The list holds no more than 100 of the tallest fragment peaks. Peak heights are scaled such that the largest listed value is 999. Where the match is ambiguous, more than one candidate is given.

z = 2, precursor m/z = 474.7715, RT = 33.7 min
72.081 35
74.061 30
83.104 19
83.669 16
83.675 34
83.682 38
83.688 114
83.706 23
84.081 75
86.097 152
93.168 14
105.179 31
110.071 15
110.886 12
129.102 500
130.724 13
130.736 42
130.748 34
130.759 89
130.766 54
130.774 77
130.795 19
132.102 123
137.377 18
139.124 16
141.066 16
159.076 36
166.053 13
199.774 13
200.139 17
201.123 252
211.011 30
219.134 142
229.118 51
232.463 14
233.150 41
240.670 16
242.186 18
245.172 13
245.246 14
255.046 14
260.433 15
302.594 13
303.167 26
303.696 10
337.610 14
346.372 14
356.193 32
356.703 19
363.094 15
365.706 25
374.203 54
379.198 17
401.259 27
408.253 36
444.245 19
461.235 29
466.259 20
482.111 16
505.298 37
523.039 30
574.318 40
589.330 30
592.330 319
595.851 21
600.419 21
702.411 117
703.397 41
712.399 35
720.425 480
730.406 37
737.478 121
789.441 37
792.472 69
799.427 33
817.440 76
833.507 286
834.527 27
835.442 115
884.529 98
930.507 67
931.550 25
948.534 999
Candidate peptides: {"DLKSSKASL": "firm"}
Chemical formula: C40H73N11O15
Theoretical neutral mass: 947.5288 Da
Mass error: -0.3 ppm
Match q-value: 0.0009
Source protein: Neuroblast differentiation-associated protein AHNAK (AHNAK, Q09666)
Protein's organism: Homo sapiens
Order not fixed by the main ion series: S5-A7
Identified fragments:
ion	m/z
imm(K-NH3)	84.08
imm(L/I)	86.10
y1	132.10
a2	201.12
y2	219.13
b2	229.12
internal KSS	303.17
b7-H2O(2+)	356.70
b7(2+)	365.71
internal SSKA	374.20
y8-H2O(2+)	408.25
b4	444.25
prec-NH3(2+)	466.26
y5	505.30
y6-H2O	574.32
y6	592.33
y7-H2O	702.41
y7-NH3	703.40
b7-H2O	712.40
y7	720.43
b7	730.41
a8	789.44
b8-H2O	799.43
b8	817.44
y8	833.51
prec	948.53

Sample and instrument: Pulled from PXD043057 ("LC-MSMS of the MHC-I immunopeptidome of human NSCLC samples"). Sample source (organism): Homo sapiens. Recorded for this sample: material: lung tumor tissue; clinical group: non-small cell lung carcinoma; extract: MHC class I immunoprecipitation (W6/32), eluted peptides. No protease was added before measurement. The data come from orbitrap.